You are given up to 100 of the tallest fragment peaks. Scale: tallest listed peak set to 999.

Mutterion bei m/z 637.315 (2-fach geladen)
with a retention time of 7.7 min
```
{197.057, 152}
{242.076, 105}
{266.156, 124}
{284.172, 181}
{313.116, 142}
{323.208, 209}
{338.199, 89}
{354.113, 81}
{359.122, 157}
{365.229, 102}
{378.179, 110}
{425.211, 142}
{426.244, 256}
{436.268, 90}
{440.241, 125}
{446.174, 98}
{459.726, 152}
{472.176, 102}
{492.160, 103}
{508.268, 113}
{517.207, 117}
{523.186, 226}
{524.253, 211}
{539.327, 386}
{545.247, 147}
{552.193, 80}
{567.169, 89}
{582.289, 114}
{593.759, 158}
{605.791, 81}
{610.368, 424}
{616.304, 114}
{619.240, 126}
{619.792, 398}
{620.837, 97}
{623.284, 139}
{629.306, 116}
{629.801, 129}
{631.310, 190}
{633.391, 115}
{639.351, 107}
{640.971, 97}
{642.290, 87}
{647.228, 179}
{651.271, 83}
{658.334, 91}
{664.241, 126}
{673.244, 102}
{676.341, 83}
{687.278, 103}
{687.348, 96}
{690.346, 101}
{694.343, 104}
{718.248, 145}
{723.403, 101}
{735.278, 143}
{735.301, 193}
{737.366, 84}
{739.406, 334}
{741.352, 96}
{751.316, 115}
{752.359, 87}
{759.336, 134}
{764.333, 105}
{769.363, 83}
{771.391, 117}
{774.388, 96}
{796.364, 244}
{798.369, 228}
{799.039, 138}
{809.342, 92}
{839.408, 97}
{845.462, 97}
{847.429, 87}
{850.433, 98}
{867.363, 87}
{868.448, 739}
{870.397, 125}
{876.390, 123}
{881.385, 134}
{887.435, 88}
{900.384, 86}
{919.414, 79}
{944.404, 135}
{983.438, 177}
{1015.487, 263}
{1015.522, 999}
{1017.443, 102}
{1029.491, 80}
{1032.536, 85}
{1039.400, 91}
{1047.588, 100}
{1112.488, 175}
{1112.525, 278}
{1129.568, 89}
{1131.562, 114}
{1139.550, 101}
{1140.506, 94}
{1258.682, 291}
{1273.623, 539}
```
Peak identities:
y2: 284.172
y4: 426.244
y5: 539.327
y6: 610.368
y7: 739.406
y8: 868.448
y9: 1015.522
y9(2+): 508.268
y10: 1129.568
b6: 735.301
b8: 919.414
y8-18: 850.433
y10-17: 1112.525
b2-17: 242.076
b4-18: 517.207
b5-17: 647.228
a3: 378.179
precursor: 1273.623
Assignment: [+57.0215]-SNFEEALAAHK - 80%
Observed mass: 1272.615 Da

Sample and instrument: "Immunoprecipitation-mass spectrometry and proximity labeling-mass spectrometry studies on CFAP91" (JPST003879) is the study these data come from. Sample origin: Mus musculus. The protease here was trypsin.